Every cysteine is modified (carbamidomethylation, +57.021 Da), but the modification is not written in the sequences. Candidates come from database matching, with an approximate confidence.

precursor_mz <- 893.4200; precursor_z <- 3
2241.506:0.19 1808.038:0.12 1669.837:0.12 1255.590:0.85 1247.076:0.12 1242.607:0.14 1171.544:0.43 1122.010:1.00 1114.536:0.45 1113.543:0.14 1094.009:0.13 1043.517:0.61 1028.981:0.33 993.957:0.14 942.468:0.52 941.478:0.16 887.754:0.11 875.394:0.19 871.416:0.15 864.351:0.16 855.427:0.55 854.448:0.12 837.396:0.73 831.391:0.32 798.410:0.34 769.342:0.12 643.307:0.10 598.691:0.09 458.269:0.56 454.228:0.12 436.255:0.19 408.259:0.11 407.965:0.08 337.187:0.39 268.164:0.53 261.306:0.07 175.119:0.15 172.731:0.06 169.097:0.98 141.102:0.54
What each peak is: 175.119 (y1 +R), 458.269 (y4 +PSV), 798.410 (y7 +PNQ[+0.9840]), 855.427 (y8 +G), 942.468 (y9 +S), 1043.517 (y10 +T), 1242.607 (y12 +QA), 1028.981 (y19++), 1122.010 (y21++ +GE), 1171.544 (y22++ +V), 1255.590 (y24++ +PA), 837.396 (y24+++), 169.097 (b2 +PA), 337.187 (b4 +PA), 436.255 (b5 +V), 1247.076 (y24-NH3++), 141.102 (a2), 408.259 (a5), 887.754 (precursor-NH3+++), 268.164 (internal PAV), 454.228 (internal PAVGE)
Likeliest peptide: PAPAVGEAEDKENQQATSGPNQ[+0.9840]PSVR
Estimated confidence: tentative
Not ruled out: PAPAVGEAEDKENQQATSGPN[+0.9840]QPSVR, tentative
Source protein: Y-box-binding protein 3 (YBX3, P16989) | Organism: Homo sapiens

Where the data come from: The specimen is from Homo sapiens. Proteins were subjected to digestion with trypsin. Acquired with HCD fragmentation.